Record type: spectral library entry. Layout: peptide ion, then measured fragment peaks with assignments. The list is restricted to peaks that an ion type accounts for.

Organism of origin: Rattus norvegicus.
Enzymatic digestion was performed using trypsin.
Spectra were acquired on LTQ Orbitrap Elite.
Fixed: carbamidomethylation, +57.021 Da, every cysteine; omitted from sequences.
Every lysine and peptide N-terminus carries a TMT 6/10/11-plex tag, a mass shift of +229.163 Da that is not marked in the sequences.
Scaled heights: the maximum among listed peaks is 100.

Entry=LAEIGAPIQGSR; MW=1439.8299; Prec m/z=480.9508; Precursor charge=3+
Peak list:
[101.071 6.2] <immonium Q>
[112.087 4.5] <immonium R-NH3>
[158.093 7.6] <y1-NH3>
[175.119 30.0] <y1>
[183.149 43.2] <int PI-CO>
[211.144 10.6] <int PI>
[230.170 36.6] <intact tag>
[315.260 9.1] <a1>
[319.172 16.4] <y3>
[329.187 19.1] <y6(2+)>
[339.203 8.4] <int PIQ>
[343.254 30.2] <b1>
[414.292 27.6] <b2>
[429.223 8.6] <y4-H2O>
[430.203 22.4] <y4-NH3>
[447.231 63.4] <y4>
[515.338 13.9] <a3>
[543.334 100.0] <b3>
[560.315 30.4] <y5>
[656.417 17.1] <b4>
[657.368 81.6] <y6>
[713.440 77.7] <b5>
[784.477 17.6] <b6>
Estimated confidence: almost certain, 99%